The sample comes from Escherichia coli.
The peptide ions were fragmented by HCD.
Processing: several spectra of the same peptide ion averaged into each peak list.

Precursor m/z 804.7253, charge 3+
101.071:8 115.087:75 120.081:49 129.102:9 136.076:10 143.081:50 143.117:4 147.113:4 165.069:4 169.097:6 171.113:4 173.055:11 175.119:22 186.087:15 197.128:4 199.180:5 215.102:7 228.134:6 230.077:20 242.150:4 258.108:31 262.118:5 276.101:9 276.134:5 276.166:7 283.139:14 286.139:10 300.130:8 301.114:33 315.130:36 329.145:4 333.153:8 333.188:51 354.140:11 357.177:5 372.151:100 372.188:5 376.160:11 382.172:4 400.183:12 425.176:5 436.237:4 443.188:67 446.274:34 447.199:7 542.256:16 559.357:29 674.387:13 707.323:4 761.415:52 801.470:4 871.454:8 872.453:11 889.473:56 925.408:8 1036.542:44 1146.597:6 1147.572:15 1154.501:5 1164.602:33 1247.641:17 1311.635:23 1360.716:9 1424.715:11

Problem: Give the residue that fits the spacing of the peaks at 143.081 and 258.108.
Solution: A residue mass of 115.027, that of aspartate (D), matches the observed gap of 115.027.

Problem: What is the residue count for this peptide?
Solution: The peptide has 22 residues.

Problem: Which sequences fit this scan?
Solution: [Carbamyl]-VDGGAVANNFLM[Oxidation]QFQSDILGTR
Estimated confidence: 0.99
Next best: none

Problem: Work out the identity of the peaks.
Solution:
372.15: b4
115.09: a1
443.19: b5
889.47: y8
761.42: y7
333.19: y3
143.08: b1
120.08: imm F
1036.54: y9
315.13: b3
446.27: y4
301.11: int DGGA
1164.60: y10
258.11: b2
559.36: y5
1311.64: y11
175.12: y1
230.08: int DGG
1247.64: y11-64
542.26: b6
186.09: int AN
1147.57: y10-17
674.39: y6
376.16: int NNF
872.45: y8-17
1424.72: y12
173.06: int DG
354.14: b4-18
276.10: int M[Oxidation]Q
1360.72: y12-64
300.13: int ANN
101.07: imm Q
276.17: y2
447.20: int ANNF
228.13: int GAV
1146.60: y10-18
425.18: b5-18
276.13: int QF
262.12: int NF
242.15: int AVA
143.12: int AV-28
171.11: int AV
436.24: y8-18(2+)